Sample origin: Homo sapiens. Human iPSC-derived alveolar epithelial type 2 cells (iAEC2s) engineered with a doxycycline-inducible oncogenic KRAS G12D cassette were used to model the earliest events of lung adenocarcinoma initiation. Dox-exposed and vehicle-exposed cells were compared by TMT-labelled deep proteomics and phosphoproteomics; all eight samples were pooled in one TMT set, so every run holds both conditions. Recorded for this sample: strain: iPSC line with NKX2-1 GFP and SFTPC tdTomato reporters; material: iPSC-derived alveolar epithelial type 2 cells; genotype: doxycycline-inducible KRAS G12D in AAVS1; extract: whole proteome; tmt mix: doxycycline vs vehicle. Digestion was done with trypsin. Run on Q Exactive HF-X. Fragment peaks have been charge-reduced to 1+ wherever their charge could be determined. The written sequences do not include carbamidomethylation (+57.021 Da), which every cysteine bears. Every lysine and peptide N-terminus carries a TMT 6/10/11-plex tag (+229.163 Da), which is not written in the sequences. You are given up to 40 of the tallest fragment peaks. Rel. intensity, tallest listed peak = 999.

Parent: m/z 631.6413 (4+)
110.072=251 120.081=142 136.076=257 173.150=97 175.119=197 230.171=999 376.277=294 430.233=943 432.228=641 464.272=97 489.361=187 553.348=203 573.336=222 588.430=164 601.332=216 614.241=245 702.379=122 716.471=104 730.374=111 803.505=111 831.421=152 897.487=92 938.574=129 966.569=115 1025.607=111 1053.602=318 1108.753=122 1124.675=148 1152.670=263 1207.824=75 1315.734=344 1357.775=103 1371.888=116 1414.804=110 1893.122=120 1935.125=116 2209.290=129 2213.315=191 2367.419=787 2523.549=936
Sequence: KESYSVYVYKVLK as its M+1 isotope
Confidence in the match: 0.90
Alternative assignments: none found
PTMs: only the fixed ones | Molecular formula: C109[13C]16H200N20[15N]4O29 | Theoretical neutral mass: 2521.5331 Da | Explained intensity: 39% | Bonds covered: 10 of 12 | Precursor neutral mass: 2522.536 Da (M+1 peak) | Order not fixed by the main ion series: K1-E2, Y9-K10
Interpreted peaks: {"136.08": "Imm-Y", "230.17": "intact tag", "376.28": "y1", "489.36": "y2", "588.43": "y3", "716.47": "b2", "803.51": "b3", "938.57": "a4", "966.57": "b4", "1025.61": "a5", "1053.60": "b5", "1108.75": "y5", "1124.68": "a6", "1152.67": "b6", "1207.82": "y6", "1315.73": "b7", "1414.80": "b8", "1935.13": "b10"}